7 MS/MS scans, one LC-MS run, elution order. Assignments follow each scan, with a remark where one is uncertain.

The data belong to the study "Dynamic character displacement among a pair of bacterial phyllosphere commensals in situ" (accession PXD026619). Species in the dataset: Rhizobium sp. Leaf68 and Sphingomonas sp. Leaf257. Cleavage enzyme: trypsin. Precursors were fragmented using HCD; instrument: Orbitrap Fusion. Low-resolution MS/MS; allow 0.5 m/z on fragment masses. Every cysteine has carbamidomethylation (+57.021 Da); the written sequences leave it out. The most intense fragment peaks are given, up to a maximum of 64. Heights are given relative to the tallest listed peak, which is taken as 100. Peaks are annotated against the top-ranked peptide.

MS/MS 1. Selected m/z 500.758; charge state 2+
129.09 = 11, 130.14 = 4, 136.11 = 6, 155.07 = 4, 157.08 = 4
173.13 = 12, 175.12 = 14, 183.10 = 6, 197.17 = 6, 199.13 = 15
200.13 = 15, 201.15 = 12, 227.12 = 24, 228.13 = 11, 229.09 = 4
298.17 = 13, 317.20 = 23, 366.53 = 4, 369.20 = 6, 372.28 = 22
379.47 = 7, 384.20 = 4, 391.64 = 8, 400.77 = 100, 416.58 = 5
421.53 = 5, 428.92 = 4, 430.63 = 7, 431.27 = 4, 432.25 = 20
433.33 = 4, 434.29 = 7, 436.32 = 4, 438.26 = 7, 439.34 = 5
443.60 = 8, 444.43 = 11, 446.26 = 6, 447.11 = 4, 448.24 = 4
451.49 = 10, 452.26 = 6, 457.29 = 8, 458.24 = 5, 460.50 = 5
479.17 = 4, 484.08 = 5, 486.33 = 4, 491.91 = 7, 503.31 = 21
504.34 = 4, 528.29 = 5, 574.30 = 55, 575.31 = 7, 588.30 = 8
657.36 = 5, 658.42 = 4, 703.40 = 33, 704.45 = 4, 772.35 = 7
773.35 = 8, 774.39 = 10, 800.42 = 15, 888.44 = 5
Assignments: 157.08 = y1-18, 173.13 = a2, 175.12 = y1, 183.10 = b2-18, 201.15 = b2, 298.17 = b3, 317.20 = y3, 400.77 = y8^2, 432.25 = y4, 433.33 = y4 M+1, 444.43 = y9^2, 486.33 = y5-17, 503.31 = y5, 504.34 = y5 M+1, 574.30 = y6, 575.31 = y6 M+1, 703.40 = y7, 704.45 = y7 M+1, 800.42 = y8
Rank 1: LSPEAAN[Deamidated]AAR, 98%
Backbone bonds with an ion: 8 of 9

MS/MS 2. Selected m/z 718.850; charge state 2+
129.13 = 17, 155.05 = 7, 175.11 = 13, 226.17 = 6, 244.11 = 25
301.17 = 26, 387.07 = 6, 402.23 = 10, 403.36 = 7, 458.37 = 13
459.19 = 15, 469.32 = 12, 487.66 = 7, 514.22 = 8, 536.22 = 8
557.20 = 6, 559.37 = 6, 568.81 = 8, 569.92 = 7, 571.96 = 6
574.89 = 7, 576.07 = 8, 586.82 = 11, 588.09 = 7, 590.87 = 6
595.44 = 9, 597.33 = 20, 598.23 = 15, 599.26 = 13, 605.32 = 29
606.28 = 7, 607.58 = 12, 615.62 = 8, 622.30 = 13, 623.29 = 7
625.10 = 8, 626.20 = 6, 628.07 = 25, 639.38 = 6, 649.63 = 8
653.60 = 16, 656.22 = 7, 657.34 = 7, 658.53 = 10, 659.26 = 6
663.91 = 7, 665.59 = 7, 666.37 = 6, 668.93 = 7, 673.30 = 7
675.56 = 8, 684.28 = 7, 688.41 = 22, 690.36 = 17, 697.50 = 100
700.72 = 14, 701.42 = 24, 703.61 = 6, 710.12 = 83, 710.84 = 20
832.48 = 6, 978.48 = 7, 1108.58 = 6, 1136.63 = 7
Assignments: 129.13 = y1-18, 226.17 = y2-18, 244.11 = y2, 301.17 = y3, 402.23 = y4, 459.19 = y5, 568.81 = b10^2, 574.89 = y10^2, 597.33 = b11^2, 605.32 = b5 or y6-17, 622.30 = y6, 623.29 = y6 M+1, 690.36 = a6, 701.42 = y7-18 or b6-17, 710.12 = parent-18^2, 832.48 = y8, 978.48 = b8, 1108.58 = a10, 1136.63 = b10
Rank 1: [Carbamyl]-SASCRIPYGTGPK, 85%
Backbone bonds with an ion: 7 of 12

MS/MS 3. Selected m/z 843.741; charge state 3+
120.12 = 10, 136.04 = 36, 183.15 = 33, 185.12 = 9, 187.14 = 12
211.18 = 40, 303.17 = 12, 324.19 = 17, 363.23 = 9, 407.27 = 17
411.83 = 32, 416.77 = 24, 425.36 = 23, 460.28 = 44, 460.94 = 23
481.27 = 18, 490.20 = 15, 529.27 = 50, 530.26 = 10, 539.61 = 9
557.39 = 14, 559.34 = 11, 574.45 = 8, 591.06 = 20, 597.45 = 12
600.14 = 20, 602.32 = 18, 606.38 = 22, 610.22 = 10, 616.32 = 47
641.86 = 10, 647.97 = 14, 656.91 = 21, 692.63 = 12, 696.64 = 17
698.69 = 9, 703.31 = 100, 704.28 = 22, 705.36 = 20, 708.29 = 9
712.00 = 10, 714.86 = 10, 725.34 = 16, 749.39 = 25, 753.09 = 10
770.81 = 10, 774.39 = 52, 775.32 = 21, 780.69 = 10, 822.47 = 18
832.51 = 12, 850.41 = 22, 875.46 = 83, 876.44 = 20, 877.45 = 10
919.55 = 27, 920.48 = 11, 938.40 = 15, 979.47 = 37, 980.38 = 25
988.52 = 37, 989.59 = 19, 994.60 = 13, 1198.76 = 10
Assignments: 120.12 = imm(F), 136.04 = imm(Y), 303.17 = y3, 460.28 = a4, 490.20 = b9^2, 529.27 = y5, 530.26 = y5 M+1, 600.14 = y12^2, 602.32 = b6, 616.32 = y6, 656.91 = b12-18^2, 703.31 = y7, 704.28 = y7 M+1, 749.39 = b7, 770.81 = b14^2, 774.39 = y8, 850.41 = b8, 875.46 = y9, 876.44 = y9 M+1, 979.47 = b9, 980.38 = b9 M+1, 988.52 = y10, 989.59 = y10 M+1, 1198.76 = y12
Rank 1: RMEAGGFTEYSTPILTASSPEGAR as its M+1 isotope, 99%
Backbone bonds with an ion: 12 of 23

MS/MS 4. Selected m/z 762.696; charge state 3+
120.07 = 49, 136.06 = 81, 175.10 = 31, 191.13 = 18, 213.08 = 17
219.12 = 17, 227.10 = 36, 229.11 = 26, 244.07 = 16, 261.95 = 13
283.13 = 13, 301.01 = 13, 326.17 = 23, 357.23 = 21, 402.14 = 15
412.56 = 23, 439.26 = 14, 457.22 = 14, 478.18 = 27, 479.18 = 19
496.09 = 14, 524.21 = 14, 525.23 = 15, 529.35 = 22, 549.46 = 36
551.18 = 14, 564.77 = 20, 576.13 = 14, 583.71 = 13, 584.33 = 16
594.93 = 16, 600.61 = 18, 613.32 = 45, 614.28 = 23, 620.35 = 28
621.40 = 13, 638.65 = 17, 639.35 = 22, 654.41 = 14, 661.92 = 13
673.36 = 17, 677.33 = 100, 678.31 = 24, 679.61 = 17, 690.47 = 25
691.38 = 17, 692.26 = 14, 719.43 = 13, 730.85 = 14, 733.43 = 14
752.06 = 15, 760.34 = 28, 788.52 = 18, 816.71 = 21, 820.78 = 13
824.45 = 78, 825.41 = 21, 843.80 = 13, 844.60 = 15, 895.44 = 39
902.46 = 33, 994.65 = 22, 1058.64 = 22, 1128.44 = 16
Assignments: 120.07 = imm(F), 136.06 = imm(Y), 175.10 = y1, 191.13 = a2, 219.12 = b2, 402.14 = y3, 457.22 = b6-18, 549.46 = y4, 564.77 = b12^2, 620.35 = y5, 621.40 = y5 M+1, 673.36 = b8-17, 677.33 = y6, 678.31 = y6 M+1, 690.47 = b8, 824.45 = y7, 825.41 = y7 M+1, 895.44 = y8, 902.46 = b10, 1058.64 = y9, 1128.44 = b12
Rank 1: FAAGGATNPDPEVYAFGAM[Oxidation]QVR as its M+1 isotope, 99%
Backbone bonds with an ion: 12 of 21

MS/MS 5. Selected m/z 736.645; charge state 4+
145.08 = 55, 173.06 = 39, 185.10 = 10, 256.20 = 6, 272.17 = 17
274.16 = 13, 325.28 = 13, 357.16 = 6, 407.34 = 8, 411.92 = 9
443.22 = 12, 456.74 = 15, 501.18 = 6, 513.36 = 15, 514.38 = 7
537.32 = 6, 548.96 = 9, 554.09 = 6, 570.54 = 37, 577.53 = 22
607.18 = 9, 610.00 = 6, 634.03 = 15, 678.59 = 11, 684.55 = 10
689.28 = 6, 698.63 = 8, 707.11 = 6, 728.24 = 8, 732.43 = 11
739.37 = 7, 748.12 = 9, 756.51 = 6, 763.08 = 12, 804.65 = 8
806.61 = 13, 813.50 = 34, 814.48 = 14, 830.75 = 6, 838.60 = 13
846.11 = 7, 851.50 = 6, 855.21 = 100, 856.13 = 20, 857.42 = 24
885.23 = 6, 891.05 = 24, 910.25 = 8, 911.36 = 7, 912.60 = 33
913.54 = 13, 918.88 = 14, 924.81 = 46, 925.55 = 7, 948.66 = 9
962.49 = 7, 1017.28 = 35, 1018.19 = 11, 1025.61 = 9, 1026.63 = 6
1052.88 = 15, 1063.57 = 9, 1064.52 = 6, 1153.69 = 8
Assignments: 145.08 = a2, 173.06 = b2, 256.20 = b3-18, 272.17 = y2, 274.16 = b3, 357.16 = b4-18, 407.34 = y7^2, 513.36 = y4, 514.38 = y4 M+1, 548.96 = y10^2, 570.54 = y16^3, 577.53 = y11^2, 634.03 = y12^2, 678.59 = y19^3, 698.63 = y13^2, 732.43 = parent-18^4, 739.37 = y6-17, 748.12 = y21^3, 756.51 = y6, 763.08 = y14^2, 806.61 = y15^2, 813.50 = y7, 814.48 = y7 M+1, 846.11 = y16-18^2, 855.21 = y16^2, 857.42 = y25^3, 891.05 = y26^3, 912.60 = y8, 913.54 = y8 M+1, 924.81 = b19^2 or y27^3, 1017.28 = y19^2, 1025.61 = y9, 1026.63 = y9 M+1, 1052.88 = y20^2, 1153.69 = y11
Rank 1: TATTGTGIHAPVQPSEELGAIVGNEKLPR, 99%
Backbone bonds with an ion: 19 of 28

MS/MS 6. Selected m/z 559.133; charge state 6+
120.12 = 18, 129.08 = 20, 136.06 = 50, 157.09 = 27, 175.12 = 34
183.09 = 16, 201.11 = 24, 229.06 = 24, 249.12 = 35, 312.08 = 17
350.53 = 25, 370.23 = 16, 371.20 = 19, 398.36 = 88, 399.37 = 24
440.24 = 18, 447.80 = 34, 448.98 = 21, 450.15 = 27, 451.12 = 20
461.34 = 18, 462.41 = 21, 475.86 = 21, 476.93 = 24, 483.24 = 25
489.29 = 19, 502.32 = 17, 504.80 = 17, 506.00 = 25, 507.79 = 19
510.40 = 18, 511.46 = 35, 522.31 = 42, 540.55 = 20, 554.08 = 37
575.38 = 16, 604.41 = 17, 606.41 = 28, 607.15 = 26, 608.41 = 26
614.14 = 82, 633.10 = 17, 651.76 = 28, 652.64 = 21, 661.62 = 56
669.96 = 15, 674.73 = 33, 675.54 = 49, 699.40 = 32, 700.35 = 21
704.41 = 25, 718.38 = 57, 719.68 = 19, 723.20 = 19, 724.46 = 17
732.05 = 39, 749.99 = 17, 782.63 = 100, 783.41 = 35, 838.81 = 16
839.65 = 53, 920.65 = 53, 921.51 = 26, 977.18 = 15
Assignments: 136.06 = imm(Y), 175.12 = y1, 398.36 = b4, 399.37 = b4 M+1, 511.46 = b5, 606.41 = y10^2, 614.14 = y15^3, 732.05 = y12^2, 782.63 = y13^2, 920.65 = y15^2, 977.18 = y16^2
Rank 1: KVAVIGGGNTAVEEALYLTNHSDDVTLIHRR as its M+1 isotope, 75%; else KVAVIGGGN[Deamidated]TAVEEALYLTNHSDDVTLIHRR, 20%
The 1 Da shift has two readings: isotope or deamidation.

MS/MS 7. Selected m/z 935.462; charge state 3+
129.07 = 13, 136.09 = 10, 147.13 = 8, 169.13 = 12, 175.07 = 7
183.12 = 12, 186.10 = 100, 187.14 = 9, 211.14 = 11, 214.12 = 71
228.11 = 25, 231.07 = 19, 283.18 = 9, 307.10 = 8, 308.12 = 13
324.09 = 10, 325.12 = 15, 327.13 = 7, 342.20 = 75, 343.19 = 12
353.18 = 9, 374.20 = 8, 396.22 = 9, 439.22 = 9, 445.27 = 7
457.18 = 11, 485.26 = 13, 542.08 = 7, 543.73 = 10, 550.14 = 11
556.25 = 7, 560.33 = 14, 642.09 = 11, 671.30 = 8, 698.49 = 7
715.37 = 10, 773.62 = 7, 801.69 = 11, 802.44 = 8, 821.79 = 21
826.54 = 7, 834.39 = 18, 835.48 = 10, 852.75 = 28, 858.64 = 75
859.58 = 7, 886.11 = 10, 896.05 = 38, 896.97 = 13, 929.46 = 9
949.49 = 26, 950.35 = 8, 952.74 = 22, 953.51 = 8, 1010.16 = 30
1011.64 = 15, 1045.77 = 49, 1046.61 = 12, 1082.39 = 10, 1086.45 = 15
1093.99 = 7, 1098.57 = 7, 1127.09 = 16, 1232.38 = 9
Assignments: 129.07 = y1-18, 136.09 = imm(Y), 147.13 = y1, 175.07 = y3^2, 186.10 = a2, 214.12 = b2, 324.09 = b3-18, 325.12 = b3-17, 342.20 = b3, 439.22 = b4, 445.27 = y4-18, 543.73 = y10^2, 550.14 = y5, 671.30 = y13^2, 698.49 = b6-17, 715.37 = b6, 773.62 = y15^2, 821.79 = y24^3, 834.39 = y8, 835.48 = y8 M+1, 852.75 = y17^2, 896.05 = y18^2, 929.46 = parent-18^3, 949.49 = y9, 950.35 = y9 M+1, 952.74 = y19^2, 1010.16 = y20^2, 1045.77 = y21^2, 1086.45 = y10, 1127.09 = y22^2, 1232.38 = y24^2
Rank 1: NVQPLYADLSTGGFAIAHN[Deamidated]GNISNAMK, 90%; else NVQPLYADLSTGGFAIAHNGN[Deamidated]ISNAMK, 5%
The doubt is over which residue is modified.
Backbone bonds with an ion: 17 of 26